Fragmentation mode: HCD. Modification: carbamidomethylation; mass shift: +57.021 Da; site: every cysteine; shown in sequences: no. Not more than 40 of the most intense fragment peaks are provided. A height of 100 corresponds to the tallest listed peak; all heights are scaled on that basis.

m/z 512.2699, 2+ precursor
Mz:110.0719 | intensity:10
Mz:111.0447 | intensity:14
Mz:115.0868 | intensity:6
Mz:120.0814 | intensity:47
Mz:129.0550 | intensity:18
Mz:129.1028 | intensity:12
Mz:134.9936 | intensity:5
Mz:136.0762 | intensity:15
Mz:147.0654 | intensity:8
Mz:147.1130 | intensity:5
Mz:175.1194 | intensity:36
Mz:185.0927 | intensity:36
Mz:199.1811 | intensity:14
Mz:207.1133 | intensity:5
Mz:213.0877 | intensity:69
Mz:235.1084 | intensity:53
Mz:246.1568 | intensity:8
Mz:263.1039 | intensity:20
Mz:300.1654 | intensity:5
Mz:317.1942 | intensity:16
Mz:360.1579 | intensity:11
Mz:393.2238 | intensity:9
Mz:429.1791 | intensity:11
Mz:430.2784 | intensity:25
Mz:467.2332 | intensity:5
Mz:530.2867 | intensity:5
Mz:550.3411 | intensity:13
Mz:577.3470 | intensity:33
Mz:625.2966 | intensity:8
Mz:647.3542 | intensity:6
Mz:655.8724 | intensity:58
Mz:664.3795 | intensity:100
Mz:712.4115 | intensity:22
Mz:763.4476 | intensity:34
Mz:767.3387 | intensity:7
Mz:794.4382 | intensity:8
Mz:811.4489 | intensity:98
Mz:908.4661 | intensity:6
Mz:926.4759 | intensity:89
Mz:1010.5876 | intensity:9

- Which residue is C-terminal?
  R (arginine).

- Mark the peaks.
  y1 +R (175.1194); y2 +A (246.1568); y3 +A (317.1942); y4 +L (430.2784); y5 +F (577.3470); y6 +S (664.3795); y7 +F (811.4489); y8 +D (926.4759); b2 +PD (213.0877); b3 +F (360.1579); y3-NH3 (300.1654); y6-NH3 (647.3542); y8-H2O (908.4661); b4-H2O (429.1791); a2 (185.0927); internal FS-CO (207.1133); internal FS (235.1084); internal DF (263.1039); imm(F) (120.0814)

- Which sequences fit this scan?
  PDFSFLAAR - 99%